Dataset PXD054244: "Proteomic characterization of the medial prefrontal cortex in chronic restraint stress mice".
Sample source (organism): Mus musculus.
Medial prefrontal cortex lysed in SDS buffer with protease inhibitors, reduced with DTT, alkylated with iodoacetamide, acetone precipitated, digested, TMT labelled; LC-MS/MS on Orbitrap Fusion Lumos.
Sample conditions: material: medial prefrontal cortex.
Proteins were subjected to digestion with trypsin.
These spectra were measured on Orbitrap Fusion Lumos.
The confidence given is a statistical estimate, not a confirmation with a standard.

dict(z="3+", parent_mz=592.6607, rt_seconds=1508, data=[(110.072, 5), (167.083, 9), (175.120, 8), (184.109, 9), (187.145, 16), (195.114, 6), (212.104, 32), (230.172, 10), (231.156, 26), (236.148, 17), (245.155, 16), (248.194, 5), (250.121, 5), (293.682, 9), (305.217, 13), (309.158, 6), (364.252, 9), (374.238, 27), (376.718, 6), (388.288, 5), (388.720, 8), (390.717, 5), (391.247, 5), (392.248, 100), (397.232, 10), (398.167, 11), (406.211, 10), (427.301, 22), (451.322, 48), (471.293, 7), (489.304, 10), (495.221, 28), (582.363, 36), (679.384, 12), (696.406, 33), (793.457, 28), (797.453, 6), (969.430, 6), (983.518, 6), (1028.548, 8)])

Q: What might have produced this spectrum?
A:
1. [+304.2071]-SPPPNADPNMK[+304.2071], 0.99

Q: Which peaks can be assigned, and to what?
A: 451.322 y1; 582.363 y2; 696.406 y3; 793.457 y4; 397.232 y4++; 392.248 b1; 489.304 b2; 797.453 b5; 983.518 b7; 679.384 y3-NH3; 388.720 y4-NH3++; 471.293 b2-H2O; 364.252 a1; 184.109 internal PN-CO; 195.114 internal PP; 212.104 internal PN; 309.158 internal PPN; 398.167 internal PNAD; 406.211 internal PPPN; 495.221 internal PPNAD; 305.217 tag ion

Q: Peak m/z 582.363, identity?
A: m/z 582.363 is labelled y2, which refers to the last 2 residues (MK), charge 1+.

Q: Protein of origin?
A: Far upstream element-binding protein 1 (Fubp1, Q91WJ8), residues 411 to 421.

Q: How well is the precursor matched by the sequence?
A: That is an error of +3.9 ppm, since the calculated m/z is 592.6584.